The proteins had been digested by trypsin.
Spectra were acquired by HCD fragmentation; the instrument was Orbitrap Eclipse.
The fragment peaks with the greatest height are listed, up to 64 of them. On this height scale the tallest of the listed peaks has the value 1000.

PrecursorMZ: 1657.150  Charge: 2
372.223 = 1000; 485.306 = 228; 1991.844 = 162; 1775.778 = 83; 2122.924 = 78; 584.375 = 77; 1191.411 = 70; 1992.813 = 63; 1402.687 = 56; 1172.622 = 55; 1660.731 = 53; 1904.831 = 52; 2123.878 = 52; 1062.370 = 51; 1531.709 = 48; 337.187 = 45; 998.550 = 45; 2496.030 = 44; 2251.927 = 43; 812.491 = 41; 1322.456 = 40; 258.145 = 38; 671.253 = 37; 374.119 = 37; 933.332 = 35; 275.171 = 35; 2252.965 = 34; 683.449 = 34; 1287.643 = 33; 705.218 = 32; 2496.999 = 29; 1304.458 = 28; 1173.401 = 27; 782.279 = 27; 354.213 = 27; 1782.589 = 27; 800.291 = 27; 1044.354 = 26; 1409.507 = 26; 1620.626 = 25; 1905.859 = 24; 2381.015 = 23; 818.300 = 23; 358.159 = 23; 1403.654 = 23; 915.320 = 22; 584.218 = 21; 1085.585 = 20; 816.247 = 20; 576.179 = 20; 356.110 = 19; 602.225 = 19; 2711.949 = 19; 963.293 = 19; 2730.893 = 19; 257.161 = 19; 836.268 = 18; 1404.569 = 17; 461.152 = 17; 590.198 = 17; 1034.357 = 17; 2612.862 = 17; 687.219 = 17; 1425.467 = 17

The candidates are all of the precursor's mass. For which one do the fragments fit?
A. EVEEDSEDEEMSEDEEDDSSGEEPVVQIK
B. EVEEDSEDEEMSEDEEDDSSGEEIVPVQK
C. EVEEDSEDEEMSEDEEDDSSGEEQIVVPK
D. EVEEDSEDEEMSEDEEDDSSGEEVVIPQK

The answer is D. Match counts for b and y ions: 25 for A, 26 for B, 25 for C and 29 for D.

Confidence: 99%
Fragment ions: 275.171 = y2, 372.223 = y3, 485.306 = y4, 584.375 = y5, 683.449 = y6, 812.491 = y7, 998.550 = y9, 1085.585 = y10, 1172.622 = y11, 1287.643 = y12, 1402.687 = y13, 1531.709 = y14, 1660.731 = y15, 1775.778 = y16, 1904.831 = y17, 1991.844 = y18, 2122.924 = y19, 2251.927 = y20, 2381.015 = y21, 2496.030 = y22, 358.159 = b3, 602.225 = b5, 818.300 = b7, 933.332 = b8, 1062.370 = b9, 1191.411 = b10, 1322.456 = b11, 1409.507 = b12, 1782.589 = b15, 257.161 = y2-H2O, 258.145 = y2-NH3, 354.213 = y3-H2O, 584.218 = b5-H2O, 671.253 = b6-H2O, 800.291 = b7-H2O, 915.320 = b8-H2O, 1044.354 = b9-H2O, 1173.401 = b10-H2O, 1304.458 = b11-H2O, 2612.862 = b23-H2O, 2711.949 = b24-H2O, 356.110 = internal-EED-H2O, 374.119 = internal-EED, 461.152 = internal-EEDS